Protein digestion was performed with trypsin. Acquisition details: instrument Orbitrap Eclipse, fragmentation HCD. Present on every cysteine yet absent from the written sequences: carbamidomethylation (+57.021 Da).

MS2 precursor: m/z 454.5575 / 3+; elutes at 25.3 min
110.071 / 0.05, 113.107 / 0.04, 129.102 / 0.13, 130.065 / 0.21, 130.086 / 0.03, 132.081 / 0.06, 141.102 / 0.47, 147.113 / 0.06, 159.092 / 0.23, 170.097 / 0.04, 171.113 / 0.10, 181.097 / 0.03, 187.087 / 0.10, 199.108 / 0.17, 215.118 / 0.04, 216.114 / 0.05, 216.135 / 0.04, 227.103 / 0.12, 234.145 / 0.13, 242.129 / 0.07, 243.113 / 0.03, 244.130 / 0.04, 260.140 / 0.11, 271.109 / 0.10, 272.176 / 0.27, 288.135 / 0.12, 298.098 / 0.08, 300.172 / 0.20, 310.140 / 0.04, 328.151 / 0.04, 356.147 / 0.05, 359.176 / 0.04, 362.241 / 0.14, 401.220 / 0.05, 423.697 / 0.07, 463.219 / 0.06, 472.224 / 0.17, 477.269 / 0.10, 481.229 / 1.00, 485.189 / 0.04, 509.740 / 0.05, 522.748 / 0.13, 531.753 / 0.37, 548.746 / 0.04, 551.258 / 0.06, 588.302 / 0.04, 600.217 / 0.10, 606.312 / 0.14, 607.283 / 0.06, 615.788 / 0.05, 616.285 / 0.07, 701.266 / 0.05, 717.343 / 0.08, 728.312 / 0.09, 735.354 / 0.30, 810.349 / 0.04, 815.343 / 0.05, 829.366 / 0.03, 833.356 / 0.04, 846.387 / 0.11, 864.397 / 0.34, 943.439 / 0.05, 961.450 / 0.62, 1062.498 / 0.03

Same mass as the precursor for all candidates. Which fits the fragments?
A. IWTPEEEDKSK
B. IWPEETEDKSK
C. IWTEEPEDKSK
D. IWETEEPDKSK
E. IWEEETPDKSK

A: IWTPEEEDKSK.

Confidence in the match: 99%
Assignments: 129.10 [y1-H2O] | 130.09 [y1-NH3] | 147.11 [y1] | 159.09 [immonium W] | 171.11 [int(TP-CO)] | 181.10 [int(TP-H2O)] | 199.11 [int(TP)] | 216.14 [y2-H2O] | 227.10 [int(PE)] | 234.15 [y2] | 244.13 [int(DK)] | 260.14 [int(WT-CO)] | 272.18 [a2] | 288.14 [int(WT)] | 300.17 [b2] | 310.14 [int(TPE-H2O)] | 328.15 [int(TPE)] | 356.15 [int(PEE)] | 359.18 [y6-H2O 2+] | 362.24 [y3] | 401.22 [b3] | 423.70 [y7-H2O 2+] | 472.22 [y8-H2O 2+] | 477.27 [y4] | 481.23 [y8 2+] | 485.19 [int(PEEE)] | 522.75 [y9-H2O 2+] | 531.75 [y9 2+] | 588.30 [y5-H2O] | 600.22 [int(PEEED)] | 606.31 [y5] | 615.79 [y10-H2O 2+] | 616.29 [y10-NH3 2+] | 717.34 [y6-H2O] | 728.31 [int(PEEEDK)] | 735.35 [y6] | 846.39 [y7-H2O] | 864.40 [y7] | 943.44 [y8-H2O] | 961.45 [y8] | 1062.50 [y9]